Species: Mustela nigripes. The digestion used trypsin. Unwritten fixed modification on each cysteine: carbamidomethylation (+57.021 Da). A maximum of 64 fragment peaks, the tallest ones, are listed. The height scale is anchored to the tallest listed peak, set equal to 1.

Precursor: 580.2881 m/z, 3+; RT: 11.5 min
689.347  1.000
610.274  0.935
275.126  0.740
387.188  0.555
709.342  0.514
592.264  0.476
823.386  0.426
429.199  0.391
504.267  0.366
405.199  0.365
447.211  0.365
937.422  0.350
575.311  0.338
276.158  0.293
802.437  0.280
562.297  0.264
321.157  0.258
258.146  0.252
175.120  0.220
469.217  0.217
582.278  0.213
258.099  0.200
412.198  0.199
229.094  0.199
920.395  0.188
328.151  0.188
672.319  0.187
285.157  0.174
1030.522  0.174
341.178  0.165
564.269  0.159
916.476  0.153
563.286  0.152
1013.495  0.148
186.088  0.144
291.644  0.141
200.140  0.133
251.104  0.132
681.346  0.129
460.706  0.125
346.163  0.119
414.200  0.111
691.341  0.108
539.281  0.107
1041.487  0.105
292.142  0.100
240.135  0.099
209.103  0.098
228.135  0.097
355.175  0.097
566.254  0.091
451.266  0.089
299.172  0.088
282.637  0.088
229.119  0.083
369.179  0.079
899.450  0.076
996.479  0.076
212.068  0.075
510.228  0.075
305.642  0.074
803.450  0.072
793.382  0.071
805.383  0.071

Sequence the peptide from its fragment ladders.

With m/z 580.2881 and charge 3+, the precursor has a neutral mass of 1737.842 Da.

y series, read from the C-terminus, beginning at water plus a proton (19.018):
y2 276.158: +257.140 = a mass that would fit E + K, or R + T
y3 405.199: +129.041 = E
y4 504.267: +99.068 = V
y5 575.311: +71.044 = A
y6 689.347: +114.036 = N
y7 802.437: +113.090 = L/I
y8 916.476: +114.039 = N
y9 1030.522: +114.046 = N
Remaining mass between the last y ion and MH+: 708.33 = an unresolved gap

b series, read from the N-terminus, beginning at a proton (1.007):
b2 275.126: +274.119 = tentatively H + H
b3 346.163: +71.037 = A
b4 447.211: +101.048 = T
b5 610.274: +163.063 = Y
b6 709.342: +99.068 = V
b7 823.386: +114.044 = N
b8 937.422: +114.036 = N

Partial sequence: <gap 274.119>ATYVNNLNAVE<gap 257.140>. Each L may be isoleucine.

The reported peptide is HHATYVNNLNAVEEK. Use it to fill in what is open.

The gap of 274.119 is HH, calculated 274.118.
The gap of 257.140 is EK, calculated 257.138.
Whole peptide: calculated 1737.843 Da, measured 1737.842.

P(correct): 99%
Ion assignments:
* 276.158 = y(2) +EK
* 405.199 = y(3) +E
* 504.267 = y(4) +V
* 575.311 = y(5) +A
* 689.347 = y(6) +N
* 802.437 = y(7) +L
* 916.476 = y(8) +N
* 1030.522 = y(9) +N
* 275.126 = b(2) +HH
* 346.163 = b(3) +A
* 447.211 = b(4) +T
* 610.274 = b(5) +Y
* 305.642 = b(5)++
* 709.342 = b(6) +V
* 355.175 = b(6)++
* 823.386 = b(7) +N
* 412.198 = b(7)++
* 937.422 = b(8) +N
* 469.217 = b(8)++
* 258.146 = y(2)-H2O
* 387.188 = y(3)-H2O
* 672.319 = y(6)-NH3
* 899.450 = y(8)-NH3
* 1013.495 = y(9)-NH3
* 328.151 = b(3)-H2O
* 429.199 = b(4)-H2O
* 592.264 = b(5)-H2O
* 691.341 = b(6)-H2O
* 805.383 = b(7)-H2O
* 920.395 = b(8)-NH3
* 460.706 = b(8)-NH3++
* 582.278 = a(5)
* 681.346 = a(6)
* 186.088 = int(NA)
* 200.140 = int(NL-CO)
* 209.103 = int(HA)
* 228.135 = int(NL)
* 229.094 = int(NN)
* 229.119 = int(VE)
* 285.157 = int(NAV)
* 299.172 = int(LNA)
* 414.200 = int(NAVE)